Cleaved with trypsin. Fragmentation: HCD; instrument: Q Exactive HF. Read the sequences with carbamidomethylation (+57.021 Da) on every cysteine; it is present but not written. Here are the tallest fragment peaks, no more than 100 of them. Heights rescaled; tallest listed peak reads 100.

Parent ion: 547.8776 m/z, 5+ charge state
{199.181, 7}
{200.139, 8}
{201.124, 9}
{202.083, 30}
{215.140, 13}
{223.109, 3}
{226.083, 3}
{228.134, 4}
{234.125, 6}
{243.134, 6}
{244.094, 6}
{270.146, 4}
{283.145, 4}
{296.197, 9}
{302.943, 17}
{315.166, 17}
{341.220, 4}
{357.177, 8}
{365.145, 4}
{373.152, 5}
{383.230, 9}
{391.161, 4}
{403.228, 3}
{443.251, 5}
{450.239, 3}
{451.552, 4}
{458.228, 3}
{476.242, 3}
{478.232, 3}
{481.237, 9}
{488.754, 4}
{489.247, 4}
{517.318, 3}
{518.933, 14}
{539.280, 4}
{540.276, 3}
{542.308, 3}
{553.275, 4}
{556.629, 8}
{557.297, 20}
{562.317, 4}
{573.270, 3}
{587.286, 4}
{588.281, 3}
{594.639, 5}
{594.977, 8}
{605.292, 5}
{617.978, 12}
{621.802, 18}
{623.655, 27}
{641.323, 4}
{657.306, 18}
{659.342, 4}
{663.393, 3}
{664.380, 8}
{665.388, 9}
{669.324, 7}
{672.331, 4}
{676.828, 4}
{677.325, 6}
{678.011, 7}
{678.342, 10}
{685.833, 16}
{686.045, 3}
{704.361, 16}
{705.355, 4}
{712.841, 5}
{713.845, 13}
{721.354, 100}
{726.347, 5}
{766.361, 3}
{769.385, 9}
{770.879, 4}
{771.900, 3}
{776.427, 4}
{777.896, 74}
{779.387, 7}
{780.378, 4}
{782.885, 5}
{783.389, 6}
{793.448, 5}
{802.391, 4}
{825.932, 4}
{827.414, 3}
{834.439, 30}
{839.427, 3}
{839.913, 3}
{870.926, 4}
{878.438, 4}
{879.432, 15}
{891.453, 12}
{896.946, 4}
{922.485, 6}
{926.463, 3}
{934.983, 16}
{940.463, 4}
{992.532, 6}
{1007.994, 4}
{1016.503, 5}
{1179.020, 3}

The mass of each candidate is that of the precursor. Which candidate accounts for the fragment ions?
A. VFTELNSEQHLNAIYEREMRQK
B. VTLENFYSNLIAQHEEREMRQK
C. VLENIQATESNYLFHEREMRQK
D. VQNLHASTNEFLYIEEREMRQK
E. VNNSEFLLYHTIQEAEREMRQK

B; VTLENFYSNLIAQHEEREMRQK. Match counts for b and y ions: 6 for A, 22 for B, 3 for C, 5 for D and 3 for E.

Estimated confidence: 99%
Labelled peaks: 200.139 int NL-CO | 201.124 b2 | 202.083 int SN | 215.140 int TL | 226.083 int EN-H2O | 228.134 int NL | 243.134 int LE | 244.094 int EN | 296.197 b3-H2O | 315.166 int SNL | 341.220 int NLI | 357.177 int LEN | 365.145 int YSN | 373.152 int ENF-H2O | 391.161 int ENF | 443.251 b4 | 458.228 int TLEN | 478.232 int YSNL | 481.237 y11(3+) | 488.754 y7(2+) | 518.933 y12(3+) | 539.280 b5-H2O | 540.276 b5-NH3 | 553.275 y8(2+) | 556.629 y13(3+) | 557.297 b5 | 562.317 y4 | 594.639 y14(3+) | 594.977 y14(3+) isotope | 621.802 y9(2+) | 623.655 y15(3+) | 676.828 y10-H2O(2+) | 677.325 y10-NH3(2+) | 678.011 y16(3+) | 678.342 y16(3+) isotope | 685.833 y10(2+) | 704.361 b6 | 712.841 y11-NH3(2+) | 721.354 y11(2+) | 769.385 y12-NH3(2+) | 777.896 y12(2+) | 825.932 y13-NH3(2+) | 834.439 y13(2+) | 879.432 y21(3+) | 891.453 y14(2+) | 926.463 y15-NH3(2+) | 934.983 y15(2+) | 1007.994 y16-NH3(2+) | 1016.503 y16(2+)